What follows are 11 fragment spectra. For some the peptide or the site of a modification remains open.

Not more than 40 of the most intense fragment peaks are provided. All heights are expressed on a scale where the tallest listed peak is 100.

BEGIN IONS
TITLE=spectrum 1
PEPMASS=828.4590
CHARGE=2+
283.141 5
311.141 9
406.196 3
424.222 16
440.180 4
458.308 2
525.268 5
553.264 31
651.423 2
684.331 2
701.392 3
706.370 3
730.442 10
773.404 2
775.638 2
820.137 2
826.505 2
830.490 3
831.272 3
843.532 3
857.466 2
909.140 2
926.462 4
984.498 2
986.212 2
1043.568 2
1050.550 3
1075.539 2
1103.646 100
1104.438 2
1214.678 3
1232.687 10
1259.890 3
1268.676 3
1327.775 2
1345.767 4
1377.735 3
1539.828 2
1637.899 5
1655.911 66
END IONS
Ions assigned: 730.442 = y5, 843.532 = y6 +L, 1103.646 = y8 +PY, 1232.687 = y9 +E, 1345.767 = y10 +L, 311.141 = b2 +FY, 424.222 = b3 +L, 553.264 = b4 +E, 926.462 = b7 +PYL, 826.505 = y6-NH3, 1214.678 = y9-H2O, 1327.775 = y10-H2O, 283.141 = a2, 525.268 = a4, 1655.911 = prec, 406.196 = internal-YLE
Likeliest peptide: FYLEPYLK[+86.0368]EVIR - 0.40

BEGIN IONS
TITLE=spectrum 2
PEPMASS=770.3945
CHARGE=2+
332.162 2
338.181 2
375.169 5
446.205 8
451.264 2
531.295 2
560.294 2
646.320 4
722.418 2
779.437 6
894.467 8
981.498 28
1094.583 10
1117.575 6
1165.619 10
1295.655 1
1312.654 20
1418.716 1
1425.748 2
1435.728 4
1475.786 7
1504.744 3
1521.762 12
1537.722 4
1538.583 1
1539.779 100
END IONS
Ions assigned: 338.181 = y2 +YR, 451.264 = y3 +L, 722.418 = y5 +GK[+86.0368], 779.437 = y6 +G, 894.467 = y7 +D, 981.498 = y8 +S, 1094.583 = y9 +L, 1165.619 = y10 +A, 1312.654 = y11 +M[+15.9949], 1425.748 = y12 +I, 375.169 = b3 +NIM[+15.9949], 446.205 = b4 +A, 646.320 = b6 +LS, 1539.779 = prec, 332.162 = internal-IM[+15.9949]A
Likeliest peptide: NIM[+15.9949]ALSDGGK[+86.0368]LYR - 0.90
Formula: C66H110N18O22S
Matched intensity: 82%
Bond coverage: 10 of 12

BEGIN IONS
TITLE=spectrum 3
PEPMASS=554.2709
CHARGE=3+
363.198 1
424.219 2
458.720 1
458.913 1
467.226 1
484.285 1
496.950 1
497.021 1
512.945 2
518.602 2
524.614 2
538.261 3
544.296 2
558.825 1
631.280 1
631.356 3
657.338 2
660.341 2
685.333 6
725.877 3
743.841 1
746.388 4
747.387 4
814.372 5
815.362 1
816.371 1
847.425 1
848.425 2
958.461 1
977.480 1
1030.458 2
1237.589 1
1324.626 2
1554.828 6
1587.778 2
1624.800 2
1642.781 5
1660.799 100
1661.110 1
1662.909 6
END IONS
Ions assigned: 484.285 = y4, 631.356 = y5 +F, 746.388 = y6 +D, 847.425 = y7 +T, 424.219 = y7^2+, 467.226 = b3 +K[+72.0211]HE, 538.261 = b4 +A, 685.333 = b5 +F, 814.372 = b6 +E, 1030.458 = b8 +TD, 958.461 = y8-H2O, 631.280 = b10-NH3^2+, 657.338 = a5, 1660.799 = prec
Likeliest peptide: K[+72.0211]HEAFETDFTVHK - 0.75

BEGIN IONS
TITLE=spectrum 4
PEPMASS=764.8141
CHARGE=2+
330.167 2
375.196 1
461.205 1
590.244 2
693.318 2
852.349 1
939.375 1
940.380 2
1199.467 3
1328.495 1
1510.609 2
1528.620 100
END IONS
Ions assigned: 375.196 = y3 +AER, 852.349 = y7, 939.375 = y8 +S, 1199.467 = y10 +ME, 1328.495 = y11 +E, 330.167 = b2 +K[+72.0211]E, 461.205 = b3 +M, 590.244 = b4 +E, 1528.620 = prec
Likeliest peptide: K[+72.0211]EMESC[+57.0215]TSEAER - 0.40

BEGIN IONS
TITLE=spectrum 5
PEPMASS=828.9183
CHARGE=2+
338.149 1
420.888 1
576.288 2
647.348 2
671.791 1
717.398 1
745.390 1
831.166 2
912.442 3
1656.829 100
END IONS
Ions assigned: no assignments
Likeliest peptide: no confident match

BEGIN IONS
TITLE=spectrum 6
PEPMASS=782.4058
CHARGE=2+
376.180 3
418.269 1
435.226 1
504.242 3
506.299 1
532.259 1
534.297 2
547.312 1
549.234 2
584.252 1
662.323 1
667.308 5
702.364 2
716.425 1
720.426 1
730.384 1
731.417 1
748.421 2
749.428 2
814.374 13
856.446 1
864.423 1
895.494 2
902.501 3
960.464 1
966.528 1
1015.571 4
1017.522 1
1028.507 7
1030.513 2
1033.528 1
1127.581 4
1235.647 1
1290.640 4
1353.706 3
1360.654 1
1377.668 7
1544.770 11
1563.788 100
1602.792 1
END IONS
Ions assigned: 418.269 = y3 +GKK[+86.0368], 547.312 = y4 +E, 902.501 = y7 +NQL, 549.234 = b5, 662.323 = b6 +L
Likeliest peptide: GTDFQLNQLEGKK[+86.0368] - 0.25; alternatively GTDFQLNQLEGK[+86.0368]K - 0.10
The fragments leave the site open.

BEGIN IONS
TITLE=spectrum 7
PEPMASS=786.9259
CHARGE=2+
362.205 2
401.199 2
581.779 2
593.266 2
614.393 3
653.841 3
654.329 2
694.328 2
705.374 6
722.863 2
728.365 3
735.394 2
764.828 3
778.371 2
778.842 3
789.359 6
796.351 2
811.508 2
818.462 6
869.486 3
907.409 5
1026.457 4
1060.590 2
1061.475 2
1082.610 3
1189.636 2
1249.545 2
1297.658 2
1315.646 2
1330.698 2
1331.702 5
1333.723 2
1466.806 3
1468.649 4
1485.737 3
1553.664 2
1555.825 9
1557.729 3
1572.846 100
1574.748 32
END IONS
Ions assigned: 362.205 = y4, 705.374 = y6 +K[+86.0368]E, 818.462 = y7 +L, 1060.590 = y9 +EL, 1189.636 = y10 +E, 1331.702 = y12 +AA, 1082.610 = b9, 1572.846 = prec
Likeliest peptide: LQAAEELLK[+86.0368]EAGSK - 0.40

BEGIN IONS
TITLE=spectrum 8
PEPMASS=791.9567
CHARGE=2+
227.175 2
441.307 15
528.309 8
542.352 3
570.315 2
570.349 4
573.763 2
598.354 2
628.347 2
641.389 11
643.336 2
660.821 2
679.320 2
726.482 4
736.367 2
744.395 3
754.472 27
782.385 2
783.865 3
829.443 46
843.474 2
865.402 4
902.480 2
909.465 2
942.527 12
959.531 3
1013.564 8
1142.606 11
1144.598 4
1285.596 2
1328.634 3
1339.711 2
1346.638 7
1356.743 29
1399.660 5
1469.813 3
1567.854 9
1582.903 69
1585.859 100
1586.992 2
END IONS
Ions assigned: 829.443 = y8, 942.527 = y9 +L, 1013.564 = y10 +A, 1142.606 = y11 +E, 1356.743 = y12 +K[+86.0368], 1469.813 = y13 +I, 227.175 = b2 +II, 441.307 = b3 +K[+86.0368], 570.349 = b4 +E, 641.389 = b5 +A, 754.472 = b6 +L, 1339.711 = y12-NH3, 542.352 = a4, 726.482 = a6, 1582.903 = prec
Likeliest peptide: IIK[+86.0368]EALPDGVNISK - 0.40

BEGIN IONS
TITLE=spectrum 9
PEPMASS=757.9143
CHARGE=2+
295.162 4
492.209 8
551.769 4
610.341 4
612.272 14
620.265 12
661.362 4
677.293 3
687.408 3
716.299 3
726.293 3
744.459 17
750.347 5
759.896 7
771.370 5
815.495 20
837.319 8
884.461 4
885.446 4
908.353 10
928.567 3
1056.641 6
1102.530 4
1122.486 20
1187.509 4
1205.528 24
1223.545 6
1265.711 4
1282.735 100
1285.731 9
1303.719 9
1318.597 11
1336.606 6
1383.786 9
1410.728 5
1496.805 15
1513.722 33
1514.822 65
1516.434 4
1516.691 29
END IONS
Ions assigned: 744.459 = y6, 815.495 = y7 +A, 1056.641 = y9 +QL, 1282.735 = y11 +PE, 1383.786 = y12 +T, 771.370 = b7, 884.461 = b8 +I, 1265.711 = y11-NH3, 1514.822 = prec
Likeliest peptide: MTPEQLAIKNVGK[+86.0368] - 0.50; alternatively MTPEQLAIK[+86.0368]NVGK - 0.40
The fragments leave the site open.

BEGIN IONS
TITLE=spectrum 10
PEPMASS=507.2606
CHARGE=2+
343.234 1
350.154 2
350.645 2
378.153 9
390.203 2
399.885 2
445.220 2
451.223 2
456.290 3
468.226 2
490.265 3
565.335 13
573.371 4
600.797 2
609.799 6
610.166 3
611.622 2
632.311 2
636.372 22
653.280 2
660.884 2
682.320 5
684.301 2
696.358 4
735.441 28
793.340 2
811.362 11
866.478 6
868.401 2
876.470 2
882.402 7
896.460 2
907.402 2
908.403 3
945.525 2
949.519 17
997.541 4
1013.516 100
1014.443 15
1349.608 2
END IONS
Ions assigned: 565.335 = y4, 636.372 = y5 +A, 735.441 = y6 +V, 866.478 = y7 +M, 378.153 = b3 +M[+15.9949]MV, 653.280 = b6 +AGF, 343.234 = y2-H2O, 350.154 = a3, 1013.516 = prec, 490.265 = internal-AGFK[+86.0368]
Likeliest peptide: M[+15.9949]MVAGFK[+86.0368]K - 0.75; alternatively M[+15.9949]MVAGFKK[+86.0368] - 0.15
The fragments leave the site open.

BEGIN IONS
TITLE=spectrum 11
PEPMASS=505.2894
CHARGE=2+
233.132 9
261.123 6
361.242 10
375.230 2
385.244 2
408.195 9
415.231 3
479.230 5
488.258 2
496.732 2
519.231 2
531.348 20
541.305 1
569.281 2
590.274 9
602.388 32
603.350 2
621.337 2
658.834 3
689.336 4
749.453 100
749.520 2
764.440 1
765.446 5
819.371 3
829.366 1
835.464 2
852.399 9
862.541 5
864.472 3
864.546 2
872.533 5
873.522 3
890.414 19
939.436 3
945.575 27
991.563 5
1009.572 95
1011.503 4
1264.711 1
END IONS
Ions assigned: 361.242 = y2 +K[+86.0368]K, 531.348 = y4 +GI, 602.388 = y5 +A, 749.453 = y6 +F, 375.230 = y6^2+, 862.541 = y7 +I, 261.123 = b2 +M[+15.9949]I, 408.195 = b3 +F, 479.230 = b4 +A, 415.231 = b4-CH4SO, 233.132 = a2, 1009.572 = prec, 385.244 = internal-GIK[+86.0368]
Likeliest peptide: M[+15.9949]IFAGIK[+86.0368]K - 0.80; alternatively M[+15.9949]IFAGIKK[+86.0368] - 0.10
The fragments leave the site open.

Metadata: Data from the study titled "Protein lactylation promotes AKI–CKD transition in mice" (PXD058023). The sample comes from Mus musculus. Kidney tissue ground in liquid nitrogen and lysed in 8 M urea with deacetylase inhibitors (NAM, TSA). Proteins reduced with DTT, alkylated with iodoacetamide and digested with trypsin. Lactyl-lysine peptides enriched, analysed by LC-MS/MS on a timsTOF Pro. Protease used: trypsin. Source instrument: timsTOF Pro. Processing: isotope clusters collapsed and converted to charge 1; other peaks left as measured.